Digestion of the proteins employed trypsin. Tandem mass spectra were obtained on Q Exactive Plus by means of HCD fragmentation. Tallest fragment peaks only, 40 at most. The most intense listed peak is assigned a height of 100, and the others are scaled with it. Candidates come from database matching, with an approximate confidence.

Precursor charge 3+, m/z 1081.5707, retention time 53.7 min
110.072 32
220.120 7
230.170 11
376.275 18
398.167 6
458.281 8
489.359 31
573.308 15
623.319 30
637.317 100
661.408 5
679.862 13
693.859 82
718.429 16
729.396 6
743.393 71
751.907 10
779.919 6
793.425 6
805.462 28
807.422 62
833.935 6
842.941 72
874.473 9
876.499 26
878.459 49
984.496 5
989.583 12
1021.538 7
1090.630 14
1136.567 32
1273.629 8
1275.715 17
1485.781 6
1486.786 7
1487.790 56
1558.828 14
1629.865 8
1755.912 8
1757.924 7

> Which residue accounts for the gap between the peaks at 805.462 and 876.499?
Observed 71.037, residue mass 71.037, matched to alanine (A).

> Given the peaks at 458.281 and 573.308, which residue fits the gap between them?
The separation is 115.027, consistent with aspartate (D) at residue mass 115.027.

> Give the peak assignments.
376.275  y1
489.359  y2
661.408  y4
718.429  y5
805.462  y6
876.499  y7
989.583  y8
1090.630  y9
1275.715  y11
1487.790  y13
1558.828  y14
779.919  y14^2
1629.865  y15
1757.924  y16
458.281  b2
573.308  b3
874.473  b6
1021.538  b7
1136.567  b8
1273.629  b9
637.317  b9^2
693.859  b10^2
1485.781  b11
743.393  b11^2
807.422  b12^2
842.941  b13^2
1755.912  b14
878.459  b14^2
984.496  b16^2
833.935  b13-H2O^2
398.167  internal PDGQ
110.072  Imm-H
230.170  intact tag
1486.786  b11 isotope

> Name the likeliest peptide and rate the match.
(+229.16)-LDDTSIFDHLVQAAPDGQTLASGGDLK(+229.16), near certain

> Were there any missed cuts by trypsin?
None.

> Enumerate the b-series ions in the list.
b2, b3, b6, b7, b8, b9, b10, b11, b12, b13, b14 and b16.

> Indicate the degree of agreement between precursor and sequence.
That is an error of +0.9 ppm, since the calculated m/z is 1081.5697.